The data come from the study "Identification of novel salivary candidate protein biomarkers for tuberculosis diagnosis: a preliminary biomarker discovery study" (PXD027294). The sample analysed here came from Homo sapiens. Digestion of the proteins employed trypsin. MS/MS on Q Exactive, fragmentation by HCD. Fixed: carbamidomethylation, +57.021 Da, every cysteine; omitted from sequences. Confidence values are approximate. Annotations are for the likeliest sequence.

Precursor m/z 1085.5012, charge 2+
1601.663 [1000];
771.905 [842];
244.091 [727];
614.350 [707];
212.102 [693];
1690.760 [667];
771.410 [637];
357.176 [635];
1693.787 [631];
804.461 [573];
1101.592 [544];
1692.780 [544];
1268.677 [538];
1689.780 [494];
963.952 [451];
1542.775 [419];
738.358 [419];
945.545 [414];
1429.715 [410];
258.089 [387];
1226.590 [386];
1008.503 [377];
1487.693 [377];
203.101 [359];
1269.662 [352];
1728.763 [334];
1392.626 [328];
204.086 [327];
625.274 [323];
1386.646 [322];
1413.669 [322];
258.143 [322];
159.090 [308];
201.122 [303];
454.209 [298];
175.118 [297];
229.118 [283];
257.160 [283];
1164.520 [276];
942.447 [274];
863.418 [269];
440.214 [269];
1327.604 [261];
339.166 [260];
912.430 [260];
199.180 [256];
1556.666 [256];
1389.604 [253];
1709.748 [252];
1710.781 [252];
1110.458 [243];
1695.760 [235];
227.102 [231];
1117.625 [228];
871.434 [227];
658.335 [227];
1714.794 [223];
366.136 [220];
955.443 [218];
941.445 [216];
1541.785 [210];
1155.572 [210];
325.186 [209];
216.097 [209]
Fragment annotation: 216.097 [a(2)], 244.091 [b(2)], 257.160 [y(2)-H2O], 258.143 [y(2)-NH3], 614.350 [y(5)], 955.443 [y(16)-NH3++], 963.952 [y(16)++], 1008.503 [y(8)], 1155.572 [y(9)], 1386.646 [y(11)], 1487.693 [y(12)], 1556.666 [b(13)]
ID: S[+27.9949]QPNLDTCAFHEQPELQK (35%)